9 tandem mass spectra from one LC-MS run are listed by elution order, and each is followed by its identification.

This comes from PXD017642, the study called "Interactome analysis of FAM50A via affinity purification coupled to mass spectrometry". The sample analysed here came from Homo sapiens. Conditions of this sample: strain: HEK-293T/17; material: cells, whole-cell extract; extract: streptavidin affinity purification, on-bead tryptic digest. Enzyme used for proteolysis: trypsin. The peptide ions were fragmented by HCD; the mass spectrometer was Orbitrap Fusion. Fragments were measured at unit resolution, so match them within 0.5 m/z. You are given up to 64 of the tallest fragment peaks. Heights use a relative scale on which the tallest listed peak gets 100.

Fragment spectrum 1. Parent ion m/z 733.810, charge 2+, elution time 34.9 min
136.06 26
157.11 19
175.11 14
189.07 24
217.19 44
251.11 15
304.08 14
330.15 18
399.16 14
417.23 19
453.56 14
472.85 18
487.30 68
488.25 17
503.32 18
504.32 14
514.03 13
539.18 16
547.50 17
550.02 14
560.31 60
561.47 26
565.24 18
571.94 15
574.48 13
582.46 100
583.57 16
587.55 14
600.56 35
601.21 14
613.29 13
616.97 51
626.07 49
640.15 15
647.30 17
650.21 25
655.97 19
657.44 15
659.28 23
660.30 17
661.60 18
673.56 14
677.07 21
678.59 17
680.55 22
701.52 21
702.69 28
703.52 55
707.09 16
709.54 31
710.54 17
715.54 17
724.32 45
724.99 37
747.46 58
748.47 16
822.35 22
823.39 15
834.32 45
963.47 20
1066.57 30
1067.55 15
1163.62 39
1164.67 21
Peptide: SESPCESPYPNEK (very likely)
Protein's organism: Homo sapiens
Marked peaks:
136.06  imm Y
189.07  a2+
217.19  b2+
304.08  b3+
487.30  y4+
488.25  y4+ M+1
582.46  y10++
626.07  y11++
724.32  precursor-H2O++
747.46  y6+
748.47  y6+ M+1
834.32  y7+
963.47  y8+
1066.57  y9+
1067.55  y9+ M+1
1163.62  y10+
1164.67  y10+ M+1

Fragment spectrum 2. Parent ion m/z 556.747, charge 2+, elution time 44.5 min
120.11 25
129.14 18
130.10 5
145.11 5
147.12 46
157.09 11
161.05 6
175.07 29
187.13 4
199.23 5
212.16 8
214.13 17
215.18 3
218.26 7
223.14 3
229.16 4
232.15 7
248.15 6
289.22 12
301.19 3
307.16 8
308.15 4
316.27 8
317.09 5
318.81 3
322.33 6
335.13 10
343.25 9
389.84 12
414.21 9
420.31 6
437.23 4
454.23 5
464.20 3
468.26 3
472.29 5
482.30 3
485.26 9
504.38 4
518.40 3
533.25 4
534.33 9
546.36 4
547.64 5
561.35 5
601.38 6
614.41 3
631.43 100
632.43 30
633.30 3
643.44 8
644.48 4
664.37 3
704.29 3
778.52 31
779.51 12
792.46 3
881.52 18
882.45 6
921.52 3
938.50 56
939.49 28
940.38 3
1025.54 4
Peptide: SSGCFPNMAAK (very likely)
Protein's organism: Homo sapiens
Marked peaks:
120.11  imm F
129.14  y1-H2O+
147.12  a2+ or y1+
157.09  b2-H2O+
175.07  b2+
214.13  b3-H2O+
218.26  y2+
232.15  b3+
289.22  y3+
307.16  a4+
316.27  y6++
335.13  b4+
389.84  y7++
420.31  y4+
454.23  a5+
464.20  b5-H2O+
482.30  b5+
534.33  y5+
561.35  b6-H2O+
614.41  y6-NH3+
631.43  y6+
632.43  y6+ M+1
778.52  y7+
779.51  y7+ M+1
881.52  y8+
882.45  y8+ M+1
921.52  y9-NH3+
938.50  y9+
939.49  y9+ M+1
1025.54  y10+

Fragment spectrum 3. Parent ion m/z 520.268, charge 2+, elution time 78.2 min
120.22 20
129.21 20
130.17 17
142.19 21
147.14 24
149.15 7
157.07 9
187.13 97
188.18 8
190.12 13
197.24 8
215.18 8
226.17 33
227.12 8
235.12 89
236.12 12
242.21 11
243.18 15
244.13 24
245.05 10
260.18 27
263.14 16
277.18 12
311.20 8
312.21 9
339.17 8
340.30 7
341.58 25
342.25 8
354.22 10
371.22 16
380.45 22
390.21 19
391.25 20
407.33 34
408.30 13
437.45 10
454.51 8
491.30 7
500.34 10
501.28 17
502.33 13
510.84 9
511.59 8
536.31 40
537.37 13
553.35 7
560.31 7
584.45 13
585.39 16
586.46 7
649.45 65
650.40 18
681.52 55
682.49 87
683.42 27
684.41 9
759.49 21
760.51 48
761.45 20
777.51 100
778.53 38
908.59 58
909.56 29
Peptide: MMQIEFIK (near certain)
Matched intensity: 50% | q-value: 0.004 | Protein's organism: Homo sapiens | Order not fixed by the main ion series: none
Marked peaks:
120.22  imm F
129.21  y1-H2O+
147.14  y1+
235.12  a2+
242.21  y2-H2O+
243.18  y2-NH3+
260.18  y2+
263.14  b2+
391.25  b3+
407.33  y3+
408.30  y3+ M+1
536.31  y4+
537.37  y4+ M+1
649.45  y5+
650.40  y5+ M+1
759.49  y6-H2O+
760.51  y6-NH3+
761.45  y6-NH3+ M+1
777.51  y6+
778.53  y6+ M+1
908.59  y7+
909.56  y7+ M+1

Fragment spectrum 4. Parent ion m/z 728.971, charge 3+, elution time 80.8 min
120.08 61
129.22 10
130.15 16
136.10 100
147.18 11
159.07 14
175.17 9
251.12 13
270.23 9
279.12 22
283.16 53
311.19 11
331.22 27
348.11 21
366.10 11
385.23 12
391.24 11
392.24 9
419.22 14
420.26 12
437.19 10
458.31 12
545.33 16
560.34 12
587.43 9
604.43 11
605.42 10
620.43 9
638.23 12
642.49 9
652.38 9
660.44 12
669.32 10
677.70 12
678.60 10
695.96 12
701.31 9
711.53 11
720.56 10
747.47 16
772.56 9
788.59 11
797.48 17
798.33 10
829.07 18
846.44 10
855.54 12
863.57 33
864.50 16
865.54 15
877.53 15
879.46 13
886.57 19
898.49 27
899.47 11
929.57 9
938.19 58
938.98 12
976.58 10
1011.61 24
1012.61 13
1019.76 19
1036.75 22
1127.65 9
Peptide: FYCDYCDTYLTHDSPSVR (very likely)
Protein's organism: Homo sapiens
Marked peaks:
120.08  imm F
136.10  imm Y
175.17  y1+
283.16  a2+
311.19  b2+
458.31  y4+
545.33  y5+
660.44  y6+
695.96  y12++
747.47  y13++
797.48  y7+
798.33  y7+ M+1
829.07  y14++
855.54  b14-H2O++
886.57  y15++
898.49  y8+
899.47  y8+ M+1
938.19  y16++
1011.61  y9+
1012.61  y9+ M+1
1019.76  y17++

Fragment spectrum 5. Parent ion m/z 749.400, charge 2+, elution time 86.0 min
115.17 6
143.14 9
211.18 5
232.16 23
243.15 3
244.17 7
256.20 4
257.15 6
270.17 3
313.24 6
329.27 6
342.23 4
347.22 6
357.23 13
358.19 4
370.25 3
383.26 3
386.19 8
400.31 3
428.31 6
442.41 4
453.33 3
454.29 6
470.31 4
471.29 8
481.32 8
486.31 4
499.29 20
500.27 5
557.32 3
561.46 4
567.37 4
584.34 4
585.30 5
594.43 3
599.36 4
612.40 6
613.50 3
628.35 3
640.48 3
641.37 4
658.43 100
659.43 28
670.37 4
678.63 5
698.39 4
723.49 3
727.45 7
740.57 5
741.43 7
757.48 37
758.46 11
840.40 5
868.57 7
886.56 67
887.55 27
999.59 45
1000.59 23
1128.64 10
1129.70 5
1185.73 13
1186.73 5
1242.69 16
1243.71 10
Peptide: TAPSGFPLDLAQIAP (near certain)
Matched intensity: 59% | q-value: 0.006 | Protein's organism: Homo sapiens | Order not fixed by the main ion series: T1-P3, G5-F6, Q12-P15
Marked peaks:
270.17  b3+
329.27  a4+
357.23  b4+
358.19  b4+ M+1
386.19  a5+
428.31  y4+
481.32  y5-H2O+
499.29  y5+
500.27  y5+ M+1
561.46  b6+
594.43  y6-H2O+
612.40  y6+
613.50  y6+ M+1
640.48  b7-H2O+
658.43  b7+
659.43  b7+ M+1
727.45  y7+
740.57  precursor-H2O++
868.57  b9-H2O+
886.56  b9+
887.55  b9+ M+1
999.59  b10+
1000.59  b10+ M+1

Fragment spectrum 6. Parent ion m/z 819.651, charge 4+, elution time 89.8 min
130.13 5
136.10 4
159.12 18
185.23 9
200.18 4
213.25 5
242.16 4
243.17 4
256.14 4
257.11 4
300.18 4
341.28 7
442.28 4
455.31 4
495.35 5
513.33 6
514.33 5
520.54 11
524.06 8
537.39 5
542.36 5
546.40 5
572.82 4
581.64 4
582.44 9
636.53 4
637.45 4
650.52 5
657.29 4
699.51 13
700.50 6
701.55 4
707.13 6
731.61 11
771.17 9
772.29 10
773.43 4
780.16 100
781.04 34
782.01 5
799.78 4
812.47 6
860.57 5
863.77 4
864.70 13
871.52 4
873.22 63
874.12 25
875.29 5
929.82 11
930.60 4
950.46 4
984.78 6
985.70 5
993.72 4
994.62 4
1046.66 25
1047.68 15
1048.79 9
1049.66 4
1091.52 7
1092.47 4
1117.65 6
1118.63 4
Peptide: VIQNSTECTDAQQIWPGTWAPHIGNMHLK (very likely)
Protein's organism: Homo sapiens
Marked peaks:
130.13  y1-NH3+
159.12  imm W
185.23  a2+
213.25  b2+
243.17  y2-NH3+
341.28  b3+
455.31  b4+
520.54  y14+++
542.36  b5+
582.44  y15+++
699.51  y6+
700.50  y6+ M+1
731.61  y13++
771.17  y14-H2O++
772.29  b7+
773.43  b7+ M+1
780.16  y14++
812.47  y7+
873.22  y15++
929.82  y16++
993.72  y17++
1046.66  y9+
1047.68  y9+ M+1
1091.52  b10+
1092.47  b10+ M+1
1117.65  y10+
1118.63  y10+ M+1

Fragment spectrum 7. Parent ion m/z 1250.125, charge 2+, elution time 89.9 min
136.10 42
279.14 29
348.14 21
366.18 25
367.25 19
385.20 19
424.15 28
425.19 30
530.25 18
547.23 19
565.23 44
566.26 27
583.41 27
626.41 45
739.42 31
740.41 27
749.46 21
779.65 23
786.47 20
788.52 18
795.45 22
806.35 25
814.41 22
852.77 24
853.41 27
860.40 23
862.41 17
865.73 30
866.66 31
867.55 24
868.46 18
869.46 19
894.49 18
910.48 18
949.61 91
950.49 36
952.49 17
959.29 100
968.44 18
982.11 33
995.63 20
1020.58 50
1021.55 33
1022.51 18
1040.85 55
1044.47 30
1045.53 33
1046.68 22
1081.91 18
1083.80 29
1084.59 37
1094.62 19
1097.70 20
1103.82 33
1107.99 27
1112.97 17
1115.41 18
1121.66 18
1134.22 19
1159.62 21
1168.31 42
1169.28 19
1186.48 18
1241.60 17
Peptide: SSGTSYPDVLKCLKAPILSDSSCK (very likely)
Protein's organism: Bos taurus
Marked peaks:
136.10  imm Y
424.15  y4+
565.23  b6-H2O+
583.41  b6+
626.41  y6+
739.42  y7+
795.45  b8+
853.41  y16++
894.49  b9+
949.61  y9+
950.49  y9+ M+1
959.29  y18++
1020.58  y10+
1021.55  y10+ M+1
1040.85  y19++

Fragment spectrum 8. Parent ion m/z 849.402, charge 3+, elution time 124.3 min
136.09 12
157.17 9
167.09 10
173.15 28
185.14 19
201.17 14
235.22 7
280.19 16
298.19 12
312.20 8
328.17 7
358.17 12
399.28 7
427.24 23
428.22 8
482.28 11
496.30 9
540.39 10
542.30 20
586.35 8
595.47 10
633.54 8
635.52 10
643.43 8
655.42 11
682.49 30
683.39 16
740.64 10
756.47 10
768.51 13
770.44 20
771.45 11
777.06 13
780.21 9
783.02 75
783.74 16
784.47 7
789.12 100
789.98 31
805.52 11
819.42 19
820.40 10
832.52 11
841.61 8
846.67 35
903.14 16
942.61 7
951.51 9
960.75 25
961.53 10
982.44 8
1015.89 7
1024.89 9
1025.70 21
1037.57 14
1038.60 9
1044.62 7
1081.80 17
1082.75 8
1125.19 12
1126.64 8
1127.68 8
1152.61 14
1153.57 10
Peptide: SLPSLEDIDPDVLDSMHSLGCFR (very likely)
Protein's organism: Homo sapiens
Marked peaks:
157.17  y1-H2O+
173.15  a2+
201.17  b2+
280.19  b3-H2O+
298.19  b3+
482.28  y4+
595.47  y5+
633.54  y11++
682.49  y6+
683.39  y6+ M+1
740.64  y13++
783.02  y21+++
789.12  y14++
819.42  y7+
820.40  y7+ M+1
846.67  y15++
903.14  y16++
942.61  a9+
951.51  y17-H2O++
960.75  y17++
1015.89  y18-H2O++
1037.57  y9+
1038.60  y9+ M+1
1081.80  y19++
1125.19  y20++
1152.61  y10+
1153.57  y10+ M+1

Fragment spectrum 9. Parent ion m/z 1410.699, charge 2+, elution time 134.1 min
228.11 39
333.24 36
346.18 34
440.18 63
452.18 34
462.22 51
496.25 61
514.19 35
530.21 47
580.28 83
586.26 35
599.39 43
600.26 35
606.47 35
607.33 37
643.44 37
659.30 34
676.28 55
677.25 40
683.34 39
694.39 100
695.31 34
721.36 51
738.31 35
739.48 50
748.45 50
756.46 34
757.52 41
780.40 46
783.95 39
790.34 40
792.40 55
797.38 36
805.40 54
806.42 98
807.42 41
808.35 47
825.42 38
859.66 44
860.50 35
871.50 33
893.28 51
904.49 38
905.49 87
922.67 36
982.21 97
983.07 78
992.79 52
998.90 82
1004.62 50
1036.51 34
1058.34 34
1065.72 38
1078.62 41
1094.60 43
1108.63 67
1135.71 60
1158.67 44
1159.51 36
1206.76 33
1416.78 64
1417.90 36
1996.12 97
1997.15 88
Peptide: MENSSYLPNPLASPALMVLASTAEASR (very likely)
Matched intensity: 29% | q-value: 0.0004 | Protein's organism: Homo sapiens | Order not fixed by the main ion series: M1-L7, P8-N9, P10-S13, P14-L16, S21-E24, A25-R27
Marked peaks:
333.24  y3+
462.22  y4+ or b4+
721.36  y7+
792.40  y8+
797.38  a7+
808.35  b7-NH3+
825.42  b7+
893.28  y18++
904.49  b8-H2O+
905.49  y9+
1004.62  y10+
1036.51  b9+
1135.71  y11+
1416.78  y14+
1417.90  y14+ M+1
1996.12  y20+
1997.15  y20+ M+1